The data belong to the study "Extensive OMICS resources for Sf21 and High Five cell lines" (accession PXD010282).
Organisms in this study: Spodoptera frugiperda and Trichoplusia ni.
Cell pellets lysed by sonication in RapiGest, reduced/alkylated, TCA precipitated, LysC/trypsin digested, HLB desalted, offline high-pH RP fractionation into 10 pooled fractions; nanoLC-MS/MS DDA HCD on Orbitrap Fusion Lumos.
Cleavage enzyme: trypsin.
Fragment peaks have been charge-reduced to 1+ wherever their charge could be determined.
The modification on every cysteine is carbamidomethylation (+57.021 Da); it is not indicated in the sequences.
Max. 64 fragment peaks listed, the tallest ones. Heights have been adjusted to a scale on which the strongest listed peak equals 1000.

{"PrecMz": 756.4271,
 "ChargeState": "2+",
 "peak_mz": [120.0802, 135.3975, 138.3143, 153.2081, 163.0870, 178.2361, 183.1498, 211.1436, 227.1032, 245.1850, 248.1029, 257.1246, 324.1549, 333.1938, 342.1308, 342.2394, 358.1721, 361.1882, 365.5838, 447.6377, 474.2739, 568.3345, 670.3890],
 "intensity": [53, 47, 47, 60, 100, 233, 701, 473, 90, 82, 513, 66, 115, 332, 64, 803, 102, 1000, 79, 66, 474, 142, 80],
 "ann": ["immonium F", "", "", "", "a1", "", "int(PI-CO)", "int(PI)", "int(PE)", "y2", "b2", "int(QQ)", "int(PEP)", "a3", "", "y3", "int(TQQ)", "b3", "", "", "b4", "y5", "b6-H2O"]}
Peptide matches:
1) [+43.0058]-FGLLLTQQPEPIL, 90%
PTMs: carbamylation on the N-terminus | Elemental formula: C71H114N16O20 | Calculated mass: 1510.8395 Da | Mass error: +0.1 ppm | Matched intensity: 90% | Bond coverage: 6 of 12 | Protein: H/ACA ribonucleoprotein complex subunit 3 (LOC113498901, A0A7E5W2Q0) | Position in protein: 52-64 | Residues whose order the peaks leave open: F1-G2, L5-Q8, P9-E10